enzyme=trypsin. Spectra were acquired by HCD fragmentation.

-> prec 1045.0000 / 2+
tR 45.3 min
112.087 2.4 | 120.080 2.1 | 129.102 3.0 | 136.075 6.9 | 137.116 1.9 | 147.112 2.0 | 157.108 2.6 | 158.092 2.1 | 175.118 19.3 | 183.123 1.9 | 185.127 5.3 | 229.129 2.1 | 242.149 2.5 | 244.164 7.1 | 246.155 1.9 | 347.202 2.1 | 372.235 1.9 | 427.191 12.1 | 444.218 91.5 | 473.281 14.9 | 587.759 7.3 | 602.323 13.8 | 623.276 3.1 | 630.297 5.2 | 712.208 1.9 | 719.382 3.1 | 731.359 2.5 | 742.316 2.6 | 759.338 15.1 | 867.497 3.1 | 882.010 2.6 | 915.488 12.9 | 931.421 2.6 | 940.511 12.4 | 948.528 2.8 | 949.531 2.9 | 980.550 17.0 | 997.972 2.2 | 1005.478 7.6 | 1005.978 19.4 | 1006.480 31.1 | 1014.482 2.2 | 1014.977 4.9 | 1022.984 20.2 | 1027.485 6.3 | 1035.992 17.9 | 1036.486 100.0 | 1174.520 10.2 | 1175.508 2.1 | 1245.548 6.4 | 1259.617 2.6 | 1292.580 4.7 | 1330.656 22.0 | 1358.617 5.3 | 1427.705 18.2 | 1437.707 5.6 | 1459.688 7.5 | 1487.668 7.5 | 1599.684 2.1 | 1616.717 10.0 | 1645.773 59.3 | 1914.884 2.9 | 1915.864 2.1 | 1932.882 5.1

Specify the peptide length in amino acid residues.
18 amino acid residues.

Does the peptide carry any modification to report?
Modifications to report: none.

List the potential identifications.
RATDWEATNEAIEEQVAR
Estimated confidence: confident, 99%
Runners-up: none close

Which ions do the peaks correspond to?
y1+ 175.118 | y2+ 246.155 | y4+ 473.281 | y5+ 602.323 | y6+ 731.359 | y8+ 915.488 | y11+ 1259.617 | y12+ 1330.656 | y13+ 1459.688 | y14+ 1645.773 | y17+ 1932.882 | b4+ 444.218 | b5+ 630.297 | b6+ 759.338 | b8+ 931.421 | b10+ 1174.520 | b10++ 587.759 | b11+ 1245.548 | b11++ 623.276 | b12+ 1358.617 | b13+ 1487.668 | b14+ 1616.717 | b17+ 1914.884 | y1-H2O+ 157.108 | y1-NH3+ 158.092 | y2-NH3+ 229.129 | y17-NH3+ 1915.864 | b4-NH3+ 427.191 | b6-NH3+ 742.316 | b14-NH3+ 1599.684 | parent-H2O++ 1035.992 | parent-NH3++ 1036.486 | internal AI 185.127 | immonium R-NH3 112.087

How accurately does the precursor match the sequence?
The calculated value is m/z 1045.0009, and the resulting error is -0.8 ppm.

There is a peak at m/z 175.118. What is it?
At m/z 175.118: y1+, corresponding to the last residue (R), charge 1+.